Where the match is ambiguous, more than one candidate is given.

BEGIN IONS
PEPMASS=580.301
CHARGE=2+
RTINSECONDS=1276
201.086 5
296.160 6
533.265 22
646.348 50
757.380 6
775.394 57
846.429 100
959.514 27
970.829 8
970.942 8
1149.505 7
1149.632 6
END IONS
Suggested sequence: EAIAELEQTR
How sure: high
Chemical formula: C48H82N14O19
Calculated mass: 1158.5881 Da
Explained intensity: 90%
Cleavages seen: 5 of 9
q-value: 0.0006
Taxon: Spironucleus salmonicida
Observed mass: 1158.587 Da
Stretches of unproven order: E1-A2, E7-R10
Interpreted peaks: 533.265: y4, 646.348: y5, 775.394: y6, 846.429: y7, 959.514: y8, 201.086: b2, 757.380: y6-H2O, 296.160: b3-H2O

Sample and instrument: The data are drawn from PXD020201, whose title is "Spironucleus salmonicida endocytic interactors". Source species: Spironucleus salmonicida. Sample conditions: extract: native anti-HA co-immunoprecipitation eluate. For digestion, trypsin was used. Run on Orbitrap Fusion Lumos.